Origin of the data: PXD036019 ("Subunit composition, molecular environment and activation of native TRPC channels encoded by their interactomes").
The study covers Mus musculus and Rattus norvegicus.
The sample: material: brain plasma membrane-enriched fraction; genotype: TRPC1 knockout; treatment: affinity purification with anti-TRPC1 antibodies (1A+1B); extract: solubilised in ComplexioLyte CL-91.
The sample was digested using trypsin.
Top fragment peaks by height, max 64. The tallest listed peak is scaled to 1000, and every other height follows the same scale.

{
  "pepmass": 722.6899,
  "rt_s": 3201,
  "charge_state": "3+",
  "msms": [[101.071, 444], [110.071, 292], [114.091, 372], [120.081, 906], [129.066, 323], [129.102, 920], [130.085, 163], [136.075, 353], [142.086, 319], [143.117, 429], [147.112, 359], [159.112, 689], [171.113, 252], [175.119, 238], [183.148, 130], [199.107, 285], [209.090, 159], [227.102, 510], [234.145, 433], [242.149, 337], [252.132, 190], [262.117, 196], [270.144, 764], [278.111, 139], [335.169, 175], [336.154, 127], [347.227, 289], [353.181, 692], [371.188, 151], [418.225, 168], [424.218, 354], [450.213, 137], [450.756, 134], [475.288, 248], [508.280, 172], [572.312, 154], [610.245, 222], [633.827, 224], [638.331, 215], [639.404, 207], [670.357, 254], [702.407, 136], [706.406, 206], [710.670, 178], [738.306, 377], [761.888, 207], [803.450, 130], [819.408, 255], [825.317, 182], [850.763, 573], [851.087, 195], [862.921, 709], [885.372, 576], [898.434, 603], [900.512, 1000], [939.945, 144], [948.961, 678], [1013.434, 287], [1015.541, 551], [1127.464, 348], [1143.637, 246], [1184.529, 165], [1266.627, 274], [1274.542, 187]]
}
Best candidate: [+27.9949]-LQTASDESYKDPTNIQLSK - 90%
Chemical formula: C92H148N24O36 | Error: -0.4 ppm | Backbone bonds with an ion: 15 of 18 | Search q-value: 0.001
What each peak is: 101.071 = imm. Q, 114.091 = a1, 129.102 = y1-H2O, 130.085 = y1-NH3, 136.075 = imm. Y, 142.086 = b1, 147.112 = y1, 171.113 = internal-PT-CO, 199.107 = internal-PT, 234.145 = y2, 242.149 = a2, 252.132 = b2-H2O, 270.144 = b2, 347.227 = y3, 353.181 = b3-H2O, 371.188 = b3, 424.218 = b4-H2O, 450.756 = y8(2+), 475.288 = y4, 508.280 = y9(2+), 572.312 = y10(2+), 702.407 = y6, 761.888 = y13(2+), 803.450 = y7, 819.408 = y14(2+), 862.921 = y15(2+), 898.434 = y16(2+), 900.512 = y8, 939.945 = y17-H2O(2+), 948.961 = y17(2+), 1015.541 = y9, 1143.637 = y10